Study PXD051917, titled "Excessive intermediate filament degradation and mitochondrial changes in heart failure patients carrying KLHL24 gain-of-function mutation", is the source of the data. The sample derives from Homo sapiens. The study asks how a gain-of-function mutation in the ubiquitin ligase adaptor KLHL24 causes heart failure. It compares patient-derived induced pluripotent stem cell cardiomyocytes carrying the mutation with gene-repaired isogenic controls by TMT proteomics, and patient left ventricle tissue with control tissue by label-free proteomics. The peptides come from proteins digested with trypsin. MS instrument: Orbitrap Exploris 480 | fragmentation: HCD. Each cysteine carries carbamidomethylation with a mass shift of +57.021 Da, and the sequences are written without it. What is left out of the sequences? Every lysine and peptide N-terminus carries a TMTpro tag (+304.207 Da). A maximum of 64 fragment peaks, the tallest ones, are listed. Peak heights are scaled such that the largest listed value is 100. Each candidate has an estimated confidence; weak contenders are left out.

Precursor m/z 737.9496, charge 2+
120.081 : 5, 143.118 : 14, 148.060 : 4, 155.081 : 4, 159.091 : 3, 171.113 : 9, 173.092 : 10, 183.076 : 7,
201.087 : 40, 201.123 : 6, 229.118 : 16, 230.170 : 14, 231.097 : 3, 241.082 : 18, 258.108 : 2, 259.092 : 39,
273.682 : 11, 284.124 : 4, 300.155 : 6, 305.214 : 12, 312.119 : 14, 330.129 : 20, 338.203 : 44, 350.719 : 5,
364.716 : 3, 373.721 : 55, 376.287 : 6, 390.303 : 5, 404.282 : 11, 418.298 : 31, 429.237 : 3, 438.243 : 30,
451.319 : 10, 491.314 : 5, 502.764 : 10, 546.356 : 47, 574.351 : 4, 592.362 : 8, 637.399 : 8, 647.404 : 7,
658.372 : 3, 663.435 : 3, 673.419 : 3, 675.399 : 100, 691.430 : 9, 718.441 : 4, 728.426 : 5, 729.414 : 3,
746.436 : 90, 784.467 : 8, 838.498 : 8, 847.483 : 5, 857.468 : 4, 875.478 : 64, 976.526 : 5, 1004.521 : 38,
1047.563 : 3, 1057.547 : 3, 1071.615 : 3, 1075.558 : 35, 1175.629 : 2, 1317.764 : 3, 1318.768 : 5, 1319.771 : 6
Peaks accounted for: {"305.214": "tag ion", "404.282": "b1", "451.319": "y1", "691.430": "b4", "784.467": "y3", "592.362": "b3", "838.498": "b5", "637.399": "y2", "376.287": "a1", "120.081": "imm(F)", "491.314": "b2", "574.351": "b3-H2O", "159.091": "imm(W)", "1071.615": "y6", "663.435": "a4", "673.419": "b4-H2O"}
Peptide call: VSTVFWK
P(correct): 0.90
Bonds covered: 6 of 6
Protein: Eukaryotic translation initiation factor 3 subunit A (EIF3A, Q14152)
Precursor neutral mass: 1473.885 Da
Order not fixed by the main ion series: none